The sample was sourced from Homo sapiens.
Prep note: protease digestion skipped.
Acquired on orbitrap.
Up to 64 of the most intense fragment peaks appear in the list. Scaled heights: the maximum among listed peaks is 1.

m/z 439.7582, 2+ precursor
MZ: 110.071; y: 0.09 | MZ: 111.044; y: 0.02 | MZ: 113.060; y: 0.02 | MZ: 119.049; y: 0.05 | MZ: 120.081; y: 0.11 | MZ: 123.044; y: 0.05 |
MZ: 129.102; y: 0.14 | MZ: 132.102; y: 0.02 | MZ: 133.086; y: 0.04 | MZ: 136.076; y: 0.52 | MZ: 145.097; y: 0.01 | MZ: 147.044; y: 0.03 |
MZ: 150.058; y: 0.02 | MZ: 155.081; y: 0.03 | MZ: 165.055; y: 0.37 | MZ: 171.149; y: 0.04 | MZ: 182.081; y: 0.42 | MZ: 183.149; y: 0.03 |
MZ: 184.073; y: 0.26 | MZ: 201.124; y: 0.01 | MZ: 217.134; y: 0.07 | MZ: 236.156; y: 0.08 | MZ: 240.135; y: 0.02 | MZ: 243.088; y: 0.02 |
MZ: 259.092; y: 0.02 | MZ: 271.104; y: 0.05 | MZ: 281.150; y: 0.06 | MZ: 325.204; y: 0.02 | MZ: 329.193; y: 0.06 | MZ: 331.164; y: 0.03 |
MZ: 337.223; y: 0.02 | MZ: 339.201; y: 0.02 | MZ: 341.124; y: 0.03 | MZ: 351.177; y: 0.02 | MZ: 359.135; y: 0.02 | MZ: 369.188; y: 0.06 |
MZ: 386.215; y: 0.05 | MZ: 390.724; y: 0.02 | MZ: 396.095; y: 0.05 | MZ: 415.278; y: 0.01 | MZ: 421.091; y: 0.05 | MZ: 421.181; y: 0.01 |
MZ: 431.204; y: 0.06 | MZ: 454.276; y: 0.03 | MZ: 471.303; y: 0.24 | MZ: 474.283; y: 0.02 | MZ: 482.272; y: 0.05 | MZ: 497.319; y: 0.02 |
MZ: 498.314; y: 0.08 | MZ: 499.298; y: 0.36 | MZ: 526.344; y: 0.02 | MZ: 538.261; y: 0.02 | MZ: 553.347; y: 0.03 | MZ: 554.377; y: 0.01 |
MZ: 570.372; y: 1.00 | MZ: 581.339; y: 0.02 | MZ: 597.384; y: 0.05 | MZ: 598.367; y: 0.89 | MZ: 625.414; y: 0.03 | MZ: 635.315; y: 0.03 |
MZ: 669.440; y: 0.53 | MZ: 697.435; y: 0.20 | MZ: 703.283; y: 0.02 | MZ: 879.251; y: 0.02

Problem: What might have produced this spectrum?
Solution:
1) TARGIVVY	secure

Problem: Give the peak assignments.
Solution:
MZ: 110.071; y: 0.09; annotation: unknown | MZ: 111.044; y: 0.02; annotation: unknown | MZ: 113.060; y: 0.02; annotation: unknown | MZ: 119.049; y: 0.05; annotation: unknown | MZ: 120.081; y: 0.11; annotation: unknown | MZ: 123.044; y: 0.05; annotation: unknown |
MZ: 129.102; y: 0.14; annotation: unknown | MZ: 132.102; y: 0.02; annotation: unknown | MZ: 133.086; y: 0.04; annotation: unknown | MZ: 136.076; y: 0.52; annotation: immonium Y | MZ: 145.097; y: 0.01; annotation: a2 | MZ: 147.044; y: 0.03; annotation: unknown |
MZ: 150.058; y: 0.02; annotation: unknown | MZ: 155.081; y: 0.03; annotation: b2-H2O | MZ: 165.055; y: 0.37; annotation: unknown | MZ: 171.149; y: 0.04; annotation: unknown | MZ: 182.081; y: 0.42; annotation: y1 | MZ: 183.149; y: 0.03; annotation: unknown |
MZ: 184.073; y: 0.26; annotation: unknown | MZ: 201.124; y: 0.01; annotation: unknown | MZ: 217.134; y: 0.07; annotation: unknown | MZ: 236.156; y: 0.08; annotation: unknown | MZ: 240.135; y: 0.02; annotation: unknown | MZ: 243.088; y: 0.02; annotation: unknown |
MZ: 259.092; y: 0.02; annotation: unknown | MZ: 271.104; y: 0.05; annotation: unknown | MZ: 281.150; y: 0.06; annotation: y2 | MZ: 325.204; y: 0.02; annotation: unknown | MZ: 329.193; y: 0.06; annotation: b3 | MZ: 331.164; y: 0.03; annotation: unknown |
MZ: 337.223; y: 0.02; annotation: unknown | MZ: 339.201; y: 0.02; annotation: unknown | MZ: 341.124; y: 0.03; annotation: unknown | MZ: 351.177; y: 0.02; annotation: unknown | MZ: 359.135; y: 0.02; annotation: unknown | MZ: 369.188; y: 0.06; annotation: b4-NH3 |
MZ: 386.215; y: 0.05; annotation: b4 | MZ: 390.724; y: 0.02; annotation: unknown | MZ: 396.095; y: 0.05; annotation: unknown | MZ: 415.278; y: 0.01; annotation: unknown | MZ: 421.091; y: 0.05; annotation: unknown | MZ: 421.181; y: 0.01; annotation: unknown |
MZ: 431.204; y: 0.06; annotation: unknown | MZ: 454.276; y: 0.03; annotation: unknown | MZ: 471.303; y: 0.24; annotation: a5 | MZ: 474.283; y: 0.02; annotation: unknown | MZ: 482.272; y: 0.05; annotation: b5-NH3 | MZ: 497.319; y: 0.02; annotation: unknown |
MZ: 498.314; y: 0.08; annotation: unknown | MZ: 499.298; y: 0.36; annotation: b5 | MZ: 526.344; y: 0.02; annotation: unknown | MZ: 538.261; y: 0.02; annotation: unknown | MZ: 553.347; y: 0.03; annotation: unknown | MZ: 554.377; y: 0.01; annotation: unknown |
MZ: 570.372; y: 1.00; annotation: a6 | MZ: 581.339; y: 0.02; annotation: b6-NH3 | MZ: 597.384; y: 0.05; annotation: unknown | MZ: 598.367; y: 0.89; annotation: b6 | MZ: 625.414; y: 0.03; annotation: unknown | MZ: 635.315; y: 0.03; annotation: unknown |
MZ: 669.440; y: 0.53; annotation: a7 | MZ: 697.435; y: 0.20; annotation: b7 | MZ: 703.283; y: 0.02; annotation: unknown | MZ: 879.251; y: 0.02; annotation: unknown

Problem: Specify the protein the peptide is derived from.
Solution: Sodium/potassium-transporting ATPase subunit alpha-1 (ATP1A1, P05023), residues 253 to 260.

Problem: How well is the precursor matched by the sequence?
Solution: The calculated m/z comes out at 439.7584, for an error of -0.3 ppm.

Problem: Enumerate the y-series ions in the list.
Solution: y1 and y2.

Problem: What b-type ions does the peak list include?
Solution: b3, b4, b5, b6 and b7.